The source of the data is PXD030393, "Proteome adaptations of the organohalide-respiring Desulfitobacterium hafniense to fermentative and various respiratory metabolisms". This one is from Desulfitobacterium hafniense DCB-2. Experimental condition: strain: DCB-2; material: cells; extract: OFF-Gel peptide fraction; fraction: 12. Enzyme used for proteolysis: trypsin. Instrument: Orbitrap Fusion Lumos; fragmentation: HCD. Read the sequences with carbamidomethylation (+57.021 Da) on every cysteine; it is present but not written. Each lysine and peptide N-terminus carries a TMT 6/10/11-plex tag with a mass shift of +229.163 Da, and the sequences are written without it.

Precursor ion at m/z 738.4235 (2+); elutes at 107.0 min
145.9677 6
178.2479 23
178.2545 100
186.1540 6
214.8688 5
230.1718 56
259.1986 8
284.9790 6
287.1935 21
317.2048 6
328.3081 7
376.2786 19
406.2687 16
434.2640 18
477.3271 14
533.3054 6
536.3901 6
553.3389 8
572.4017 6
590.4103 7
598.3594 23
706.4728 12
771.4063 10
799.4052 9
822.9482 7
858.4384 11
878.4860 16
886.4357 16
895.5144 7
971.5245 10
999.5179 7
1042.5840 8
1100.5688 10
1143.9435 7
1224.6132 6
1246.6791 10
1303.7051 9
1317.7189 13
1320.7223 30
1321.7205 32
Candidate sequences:
  GFFW(diox)SLTK | probable
PTMs: dioxidation on W4
Error: +6.7 ppm
Share of listed intensity explained: 46%
Bond coverage: 7 of 7
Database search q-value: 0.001
Protein match: Cell division protein SepF (sepF, Q24TG6)
Residues: 144-151
Taxon: Desulfitobacterium hafniense
Precursor neutral mass: 1474.832 Da
Residues whose order the peaks leave open: none
What each peak is:
145.9677 6 ?
178.2479 23 ?
178.2545 100 ?
186.1540 6 ?
214.8688 5 ?
230.1718 56 intact tag
259.1986 8 a1
284.9790 6 ?
287.1935 21 b1
317.2048 6 ?
328.3081 7 ?
376.2786 19 y1
406.2687 16 a2
434.2640 18 b2
477.3271 14 y2
533.3054 6 ?
536.3901 6 ?
553.3389 8 a3
572.4017 6 y3-H2O
590.4103 7 y3
598.3594 23 ?
706.4728 12 ?
771.4063 10 a4
799.4052 9 b4
822.9482 7 ?
858.4384 11 a5
878.4860 16 y5-NH3
886.4357 16 b5
895.5144 7 y5
971.5245 10 a6
999.5179 7 b6
1042.5840 8 y6
1100.5688 10 b7
1143.9435 7 ?
1224.6132 6 ?
1246.6791 10 ?
1303.7051 9 ?
1317.7189 13 ?
1320.7223 30 ?
1321.7205 32 ?